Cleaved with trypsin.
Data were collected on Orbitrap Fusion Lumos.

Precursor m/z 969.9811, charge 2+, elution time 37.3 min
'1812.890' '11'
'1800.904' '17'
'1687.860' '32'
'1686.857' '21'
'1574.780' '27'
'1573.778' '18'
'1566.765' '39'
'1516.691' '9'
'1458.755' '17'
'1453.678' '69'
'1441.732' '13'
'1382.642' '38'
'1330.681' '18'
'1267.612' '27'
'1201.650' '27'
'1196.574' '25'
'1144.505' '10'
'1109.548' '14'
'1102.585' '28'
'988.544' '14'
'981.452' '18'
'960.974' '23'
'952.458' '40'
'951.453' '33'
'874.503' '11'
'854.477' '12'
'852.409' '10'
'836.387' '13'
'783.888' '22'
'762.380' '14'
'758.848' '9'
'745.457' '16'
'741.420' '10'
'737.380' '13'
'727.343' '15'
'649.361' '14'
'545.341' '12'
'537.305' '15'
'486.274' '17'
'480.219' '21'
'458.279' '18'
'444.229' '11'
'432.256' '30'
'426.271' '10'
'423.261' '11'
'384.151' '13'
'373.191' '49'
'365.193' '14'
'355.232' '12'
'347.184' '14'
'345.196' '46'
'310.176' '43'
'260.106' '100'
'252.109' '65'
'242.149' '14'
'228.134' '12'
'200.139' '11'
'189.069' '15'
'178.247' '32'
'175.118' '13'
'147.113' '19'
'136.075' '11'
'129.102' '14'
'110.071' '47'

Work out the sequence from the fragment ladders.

The precursor sits at m/z 969.9811 with charge 2+, so the neutral mass is 1937.948 Da.

y ladder, starting at 19.018 for water plus a proton, read from the C-terminus:
y1 147.113: +128.095 = K
y2 310.176: +163.063 = Y
y3 423.261: +113.085 = L/I
y4 537.305: +114.044 = N
y6 737.380: +200.075 = a gap that could be A + E
y7 852.409: +115.029 = D
y8 981.452: +129.043 = E
y9 1109.548: +128.096 = K
y10 1196.574: +87.026 = S
y11 1267.612: +71.038 = A
y12 1382.642: +115.030 = D
y13 1453.678: +71.036 = A
y14 1566.765: +113.087 = L/I
Gap between the last y ion and the whole peptide (MH+): 372.19 = a gap that this step does not resolve

The b ladder begins at 1.007 (a proton) and is read from the N-terminus:
b2 189.069: +188.062 = a gap that could be G + M, or S + T
b3 260.106: +71.037 = A
b4 373.191: +113.085 = L/I
b5 486.274: +113.083 = L/I
b 1516.691: +1030.417 = a gap that this step does not resolve
Subtract the last b ion from the whole peptide (MH+, less water): 404.25 = a gap that this step does not resolve

From these steps alone: [188.062 Da]ALLADASKED[200.075 Da]NLYK. L is written for L/I.

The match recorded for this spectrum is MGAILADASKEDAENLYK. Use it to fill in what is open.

MG accounts for the 188.062 gap (calc. 188.062).
AE accounts for the 200.075 gap (calc. 200.080).
Its calculated mass is 1937.940 Da, and the precursor gives 1937.948.

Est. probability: 99%
Matched peaks: [(147.113, "y1+"), (310.176, "y2+"), (423.261, "y3+"), (537.305, "y4+"), (737.380, "y6+"), (852.409, "y7+"), (981.452, "y8+"), (1109.548, "y9+"), (1196.574, "y10+"), (1267.612, "y11+"), (1382.642, "y12+"), (1453.678, "y13+"), (727.343, "y13++"), (1566.765, "y14+"), (783.888, "y14++"), (189.069, "b2+"), (260.106, "b3+"), (373.191, "b4+"), (486.274, "b5+"), (1516.691, "b15+"), (758.848, "b15++"), (129.102, "y1-H2O+"), (345.196, "a4+"), (458.279, "a5+"), (960.974, "parent-H2O++"), (200.139, "NL-CO internal"), (228.134, "NL internal"), (242.149, "GAI internal"), (355.232, "GAIL internal"), (136.075, "imm Y")]
Probably co-isolated: HNLDQEVNNESLIGLSR (2+), giving y1+ 175.118, b2+ 252.109, b3+ 365.193, y4+ 432.256, b4+ 480.219, y5+ 545.341, y7+ 745.457, b7+ 836.387, y8+ 874.503, y9+ 988.544, y10+ 1102.585, y11+ 1201.650, y13+ 1458.755, y14+ 1573.778, y15+ 1686.857, y16+ 1800.904